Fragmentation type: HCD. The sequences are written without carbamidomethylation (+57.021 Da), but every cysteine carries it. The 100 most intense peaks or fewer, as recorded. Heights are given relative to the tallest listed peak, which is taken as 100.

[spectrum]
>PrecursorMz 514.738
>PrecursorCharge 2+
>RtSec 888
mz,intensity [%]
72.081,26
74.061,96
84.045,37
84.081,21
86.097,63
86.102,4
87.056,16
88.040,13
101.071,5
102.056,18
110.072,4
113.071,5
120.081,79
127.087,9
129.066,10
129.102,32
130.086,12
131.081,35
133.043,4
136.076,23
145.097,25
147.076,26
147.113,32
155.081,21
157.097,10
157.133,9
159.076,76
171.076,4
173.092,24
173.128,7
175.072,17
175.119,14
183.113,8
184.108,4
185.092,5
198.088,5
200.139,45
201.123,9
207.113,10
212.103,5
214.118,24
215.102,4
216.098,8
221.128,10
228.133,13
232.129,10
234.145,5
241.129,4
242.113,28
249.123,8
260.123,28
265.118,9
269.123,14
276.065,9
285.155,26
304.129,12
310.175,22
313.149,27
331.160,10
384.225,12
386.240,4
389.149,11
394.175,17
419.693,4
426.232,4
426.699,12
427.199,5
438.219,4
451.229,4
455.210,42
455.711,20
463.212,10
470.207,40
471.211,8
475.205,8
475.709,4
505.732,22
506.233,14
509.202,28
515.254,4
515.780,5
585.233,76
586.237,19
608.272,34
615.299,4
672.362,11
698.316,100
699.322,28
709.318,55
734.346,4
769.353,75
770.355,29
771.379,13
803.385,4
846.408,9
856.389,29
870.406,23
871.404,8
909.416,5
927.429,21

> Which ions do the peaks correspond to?
y1	147.113
y2	310.175
y3	470.207
y4	585.233
y5	698.316
y6	769.353
y7	870.406
y8	927.429
b2	159.076
b3	260.123
b4	331.160
y1-H2O	129.102
y1-NH3	130.086
y7-H2O²⁺	426.699
y8-H2O	909.416
y8-H2O²⁺	455.210
b3-H2O	242.113
b4-H2O	313.149
b5-H2O	426.232
a1	74.061
a2	131.081
a3	232.129
parent-H2O²⁺	505.732
TA-CO internal	145.097
TA-H2O internal	155.081
TA internal	173.092
DC internal	276.065
IDC internal	389.149
imm(K-NH3)	84.081
imm(L/I)	86.097
imm(D)	88.040
imm(C(cam))	133.043
imm(Y)	136.076
y7-H2O²⁺ 13C	427.199
y8-H2O²⁺ 13C	455.711
y3 13C	471.211
parent-H2O²⁺ 13C	506.233
y4 13C	586.237
y5 13C	699.322
y6 13C	770.355
y7 13C	871.404

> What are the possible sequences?
TGTAIDCYK (secure)

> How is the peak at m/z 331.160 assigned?
The ion b4 gives the peak at m/z 331.160; it corresponds to the first 4 residues (TGTA), charge 1+.

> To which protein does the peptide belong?
Pre-mRNA-splicing factor 38A (PRPF38A, Q8NAV1), residues 110 to 118.